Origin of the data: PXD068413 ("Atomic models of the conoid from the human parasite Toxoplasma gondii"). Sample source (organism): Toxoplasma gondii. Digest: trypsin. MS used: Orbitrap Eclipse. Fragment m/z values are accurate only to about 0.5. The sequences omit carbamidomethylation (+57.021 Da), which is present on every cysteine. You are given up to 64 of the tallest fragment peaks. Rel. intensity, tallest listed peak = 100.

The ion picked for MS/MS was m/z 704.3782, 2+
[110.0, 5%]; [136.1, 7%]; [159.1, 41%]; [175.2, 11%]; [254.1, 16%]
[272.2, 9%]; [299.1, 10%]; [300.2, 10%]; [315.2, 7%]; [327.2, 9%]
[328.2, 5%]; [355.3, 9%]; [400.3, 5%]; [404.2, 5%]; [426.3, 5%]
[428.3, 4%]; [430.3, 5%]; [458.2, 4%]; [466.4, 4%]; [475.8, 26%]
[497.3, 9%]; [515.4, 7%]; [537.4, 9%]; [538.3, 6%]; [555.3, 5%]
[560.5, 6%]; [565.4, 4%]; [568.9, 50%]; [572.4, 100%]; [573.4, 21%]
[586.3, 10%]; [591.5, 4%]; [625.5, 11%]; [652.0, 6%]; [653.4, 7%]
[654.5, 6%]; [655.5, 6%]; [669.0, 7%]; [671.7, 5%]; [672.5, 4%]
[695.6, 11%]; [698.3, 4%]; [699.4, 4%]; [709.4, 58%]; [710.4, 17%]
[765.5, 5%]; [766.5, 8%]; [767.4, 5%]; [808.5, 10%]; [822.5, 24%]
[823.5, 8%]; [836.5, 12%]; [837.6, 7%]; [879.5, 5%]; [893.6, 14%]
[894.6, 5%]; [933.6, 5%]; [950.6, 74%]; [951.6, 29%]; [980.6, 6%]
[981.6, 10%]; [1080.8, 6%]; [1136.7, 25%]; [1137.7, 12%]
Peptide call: ASLWGALHPATQR, 99%
Modifications: none
Mass error: -0.0 ppm
Intensity explained: 73%
Bonds covered: 10 of 12
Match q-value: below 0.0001
Measured neutral mass: 1406.742 Da
Order not fixed by the main ion series: P9-A10, T11-Q12
Ions assigned: 110.0 Imm-H; 175.2 y1; 254.1 b3-H2O; 272.2 b3; 355.3 y6 2+; 404.2 y3; 430.3 a4; 475.8 y9 2+; 497.3 b5-H2O; 515.4 b5; 555.3 y5-NH3; 568.9 y10 2+; 572.4 y5; 573.4 y5 iso1; 586.3 b6; 625.5 y11 2+; 669.0 y12 2+; 695.6 parent-H2O 2+; 699.4 b7; 709.4 y6; 710.4 y6 iso1; 808.5 a8; 822.5 y7; 823.5 y7 iso1; 836.5 b8; 837.6 b8 iso1; 893.6 y8; 894.6 y8 iso1; 950.6 y9; 951.6 y9 iso1; 1136.7 y10; 1137.7 y10 iso1